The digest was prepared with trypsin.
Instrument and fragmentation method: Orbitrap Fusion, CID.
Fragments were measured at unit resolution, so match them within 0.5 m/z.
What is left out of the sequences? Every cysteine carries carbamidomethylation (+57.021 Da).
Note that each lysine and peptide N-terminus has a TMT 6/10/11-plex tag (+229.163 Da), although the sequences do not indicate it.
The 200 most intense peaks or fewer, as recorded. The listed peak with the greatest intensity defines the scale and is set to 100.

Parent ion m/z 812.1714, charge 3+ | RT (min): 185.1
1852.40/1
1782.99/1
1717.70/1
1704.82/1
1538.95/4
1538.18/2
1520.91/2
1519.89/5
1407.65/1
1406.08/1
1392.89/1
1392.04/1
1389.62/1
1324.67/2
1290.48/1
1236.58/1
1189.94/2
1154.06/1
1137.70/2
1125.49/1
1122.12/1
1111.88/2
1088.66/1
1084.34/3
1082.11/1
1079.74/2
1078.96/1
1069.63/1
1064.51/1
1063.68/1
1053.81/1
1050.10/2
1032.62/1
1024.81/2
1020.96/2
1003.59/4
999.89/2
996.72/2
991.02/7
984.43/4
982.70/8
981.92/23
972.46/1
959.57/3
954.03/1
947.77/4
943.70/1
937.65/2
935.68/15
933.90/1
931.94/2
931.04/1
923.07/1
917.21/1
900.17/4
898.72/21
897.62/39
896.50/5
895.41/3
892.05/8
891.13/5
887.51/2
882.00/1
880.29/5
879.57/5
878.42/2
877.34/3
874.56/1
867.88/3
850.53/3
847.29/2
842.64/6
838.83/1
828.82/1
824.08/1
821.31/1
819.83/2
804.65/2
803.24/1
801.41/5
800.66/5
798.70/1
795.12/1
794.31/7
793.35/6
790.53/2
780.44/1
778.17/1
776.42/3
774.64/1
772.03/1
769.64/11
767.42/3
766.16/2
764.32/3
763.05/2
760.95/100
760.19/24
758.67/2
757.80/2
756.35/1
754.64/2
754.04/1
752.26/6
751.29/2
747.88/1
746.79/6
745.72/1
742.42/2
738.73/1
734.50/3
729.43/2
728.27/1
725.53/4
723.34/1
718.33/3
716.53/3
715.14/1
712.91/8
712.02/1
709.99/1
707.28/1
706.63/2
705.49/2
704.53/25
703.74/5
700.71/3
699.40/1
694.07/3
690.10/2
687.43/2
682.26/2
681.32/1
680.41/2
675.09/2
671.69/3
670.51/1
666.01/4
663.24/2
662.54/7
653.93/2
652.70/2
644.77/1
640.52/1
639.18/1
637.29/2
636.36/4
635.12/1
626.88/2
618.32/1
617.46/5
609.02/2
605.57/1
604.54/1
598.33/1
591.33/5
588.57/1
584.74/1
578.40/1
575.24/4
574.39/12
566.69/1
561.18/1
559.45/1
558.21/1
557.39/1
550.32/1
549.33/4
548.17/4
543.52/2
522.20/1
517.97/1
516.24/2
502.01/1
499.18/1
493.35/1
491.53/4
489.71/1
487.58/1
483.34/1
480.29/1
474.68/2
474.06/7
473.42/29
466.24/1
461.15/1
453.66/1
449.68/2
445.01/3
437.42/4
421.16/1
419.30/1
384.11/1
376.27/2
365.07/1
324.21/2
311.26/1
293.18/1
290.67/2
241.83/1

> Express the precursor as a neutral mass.
The neutral mass is 2433.492 Da, from (m/z − 1.00728) × 3.

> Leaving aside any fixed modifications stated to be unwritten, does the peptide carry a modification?
Nope.

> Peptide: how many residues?
Its length is 19 residues.

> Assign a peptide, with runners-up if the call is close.
SLLPEIVAEAATLPILTPK (secure)

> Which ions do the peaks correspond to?
760.95: b13-18^2; 897.62: y6; 473.42: y2; 981.92: b17^2 or b7; 898.72: y6 13C; 574.39: y3; 769.64: b5 or b13^2; 712.91: b12^2; 662.54: b11^2; 879.57: y6-18; 800.66: y5; 575.24: y3 13C; 543.52: b3; 687.43: y4

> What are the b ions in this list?
b3, b11 and b12.

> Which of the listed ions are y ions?
y2, y3, y4, y5 and y6.

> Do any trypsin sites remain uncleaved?
None present.